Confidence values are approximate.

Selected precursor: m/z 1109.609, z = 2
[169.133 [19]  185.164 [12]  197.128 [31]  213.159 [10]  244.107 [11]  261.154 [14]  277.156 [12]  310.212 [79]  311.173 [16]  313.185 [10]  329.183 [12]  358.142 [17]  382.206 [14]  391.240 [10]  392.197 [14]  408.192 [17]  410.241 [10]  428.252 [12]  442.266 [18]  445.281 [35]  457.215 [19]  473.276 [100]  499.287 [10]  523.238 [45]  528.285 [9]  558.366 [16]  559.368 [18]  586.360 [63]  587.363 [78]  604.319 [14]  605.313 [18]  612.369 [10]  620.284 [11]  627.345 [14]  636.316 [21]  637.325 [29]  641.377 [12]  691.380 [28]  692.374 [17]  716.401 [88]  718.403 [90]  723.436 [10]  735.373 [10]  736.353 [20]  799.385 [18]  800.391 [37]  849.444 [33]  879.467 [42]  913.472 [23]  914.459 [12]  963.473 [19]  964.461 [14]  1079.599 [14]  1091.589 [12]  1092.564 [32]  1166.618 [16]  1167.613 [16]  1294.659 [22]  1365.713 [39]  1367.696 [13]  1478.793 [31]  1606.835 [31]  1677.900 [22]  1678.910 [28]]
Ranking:
#1 LVAGSLAGAIAQSSIYPMEVLK: 0.99
Modifications: none; Elemental formula: C100H168N24O30S; Matched intensity: 28%; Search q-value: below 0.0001; Protein's organism: Homo sapiens
Peak identities: 716.401 = y6, 879.467 = y7, 1365.713 = y12, 1606.835 = y15, 1478.793 = y13, 1678.910 = y16 M+1, 1294.659 = y11, 1677.900 = y16, 457.215 = int(PMEV), 358.142 = int(PME), 1167.613 = y10 M+1, 1166.618 = y10, 1079.599 = y9, 428.252 = b5, 185.164 = a2, 329.183 = int(AGSL), 410.241 = b5-H2O, 213.159 = b2, 612.369 = b7

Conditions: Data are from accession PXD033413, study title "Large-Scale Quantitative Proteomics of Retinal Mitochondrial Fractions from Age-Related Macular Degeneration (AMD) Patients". The origin of the sample is Homo sapiens. The sample: material: retinal pigment epithelium, organelle-enriched fraction; clinical group: early AMD (Minnesota Grading System stage 2). Proteins were proteolysed with trypsin. For these measurements the instrument was Orbitrap Fusion Lumos.